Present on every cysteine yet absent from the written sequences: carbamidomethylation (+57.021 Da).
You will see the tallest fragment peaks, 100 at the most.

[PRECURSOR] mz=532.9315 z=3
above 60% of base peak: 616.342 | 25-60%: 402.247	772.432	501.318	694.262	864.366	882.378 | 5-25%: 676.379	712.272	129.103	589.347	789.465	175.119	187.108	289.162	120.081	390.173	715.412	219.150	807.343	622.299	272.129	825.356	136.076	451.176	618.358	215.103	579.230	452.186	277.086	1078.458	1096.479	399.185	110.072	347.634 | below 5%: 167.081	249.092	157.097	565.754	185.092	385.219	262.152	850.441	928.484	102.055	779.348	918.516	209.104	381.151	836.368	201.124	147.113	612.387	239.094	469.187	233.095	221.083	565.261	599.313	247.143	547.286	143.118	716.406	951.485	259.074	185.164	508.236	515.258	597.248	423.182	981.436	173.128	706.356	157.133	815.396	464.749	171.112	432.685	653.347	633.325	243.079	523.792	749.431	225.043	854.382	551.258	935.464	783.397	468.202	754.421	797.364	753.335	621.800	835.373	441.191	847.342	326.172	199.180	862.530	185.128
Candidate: EMAHQDIGVDVLNR, probability 99%
Molecular formula: C66H109N21O23S; Precursor mass error: +0.1 ppm; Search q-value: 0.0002; Protein: Translation initiation factor IF-3 (infC, O68844); Location: 138-151; Taxon: Vibrio cholerae; Neutral mass: 1595.773 Da; Order not shown by the fragments: E1-H4
Assigned peaks: 102.06 (a1), 110.07 (Imm-H), 129.10 (int GV-CO), 143.12 (int IG-CO), 157.10 (int GV), 171.11 (int IG), 175.12 (y1), 187.11 (int VD-CO), 209.10 (int AH), 215.10 (int VD), 233.10 (a2), 243.08 (b2-H2O), 289.16 (y2), 347.63 (b6-H2O++), 381.15 (int HQD), 385.22 (y3-NH3), 402.25 (y3), 432.69 (b8-H2O++), 441.19 (a4), 451.18 (b4-H2O), 452.19 (int AHQD), 468.20 (int MAHQ), 469.19 (b4), 501.32 (y4), 579.23 (b5-H2O), 597.25 (b5), 599.31 (y5-NH3), 616.34 (y5), 694.26 (b6-H2O), 712.27 (b6), 715.41 (y6), 754.42 (y7-H2O), 772.43 (y7), 797.36 (a7), 807.34 (b7-H2O), 825.36 (b7), 854.38 (a8), 864.37 (b8-H2O), 882.38 (b8), 1078.46 (b10-H2O), 1096.48 (b10)

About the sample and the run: Sample: Vibrio cholerae O1 biovar El Tor str. N16961. Experimental condition: strain: N16961; material: membrane fraction; fraction: gel band 10. Protein digestion was performed with trypsin. Measured on Orbitrap Fusion Lumos.